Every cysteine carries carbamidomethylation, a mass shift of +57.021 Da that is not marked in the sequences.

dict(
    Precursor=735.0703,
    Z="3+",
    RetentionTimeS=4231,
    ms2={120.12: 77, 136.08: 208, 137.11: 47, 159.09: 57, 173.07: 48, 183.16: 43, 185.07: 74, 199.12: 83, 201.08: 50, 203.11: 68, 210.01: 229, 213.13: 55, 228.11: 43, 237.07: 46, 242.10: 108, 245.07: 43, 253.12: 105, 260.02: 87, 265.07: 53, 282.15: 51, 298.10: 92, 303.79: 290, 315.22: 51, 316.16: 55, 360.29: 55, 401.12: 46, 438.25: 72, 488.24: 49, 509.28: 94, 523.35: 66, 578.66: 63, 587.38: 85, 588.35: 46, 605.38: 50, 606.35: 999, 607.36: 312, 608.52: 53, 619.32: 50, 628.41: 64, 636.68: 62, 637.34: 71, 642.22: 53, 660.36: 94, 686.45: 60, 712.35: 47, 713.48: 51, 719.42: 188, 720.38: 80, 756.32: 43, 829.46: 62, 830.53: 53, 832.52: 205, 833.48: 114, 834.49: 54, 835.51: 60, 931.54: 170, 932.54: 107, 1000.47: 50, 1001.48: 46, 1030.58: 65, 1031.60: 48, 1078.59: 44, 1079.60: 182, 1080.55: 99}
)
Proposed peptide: DSIENTLSNAQVVLIPAGVPR[+10.0083], 99%
Mods: a heavy SILAC label on R21
Chemical formula: C89[13C]6H161N23[15N]4O32
Error: +0.3 ppm
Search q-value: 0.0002
Protein's organism: Saccharomyces cerevisiae
Neutral mass: 2202.189 Da
Explained peaks: 282.15: y(2); 438.25: y(4); 509.28: y(5); 606.35: y(6); 303.79: y(6)^2; 719.42: y(7); 360.29: y(7)^2; 832.52: y(8); 931.54: y(9); 1030.58: y(10); 203.11: b(2); 316.16: b(3); 660.36: b(6); 523.35: b(10)^2; 587.38: b(11)^2; 686.45: b(13)^2; 298.10: b(3)-H2O; 642.22: b(6)-H2O; 756.32: b(7)-NH3; 607.36: y(6)+i; 720.38: y(7)+i; 833.48: y(8)+i; 932.54: y(9)+i; 1031.60: y(10)+i

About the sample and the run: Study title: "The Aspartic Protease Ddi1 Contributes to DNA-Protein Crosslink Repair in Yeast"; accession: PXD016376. Sample origin: Saccharomyces cerevisiae. Recorded for this sample: material: chromatin fraction. enzyme=trypsin. Spectra were recorded on Orbitrap Fusion using HCD fragmentation. Fragment tolerance: 0.5 m/z.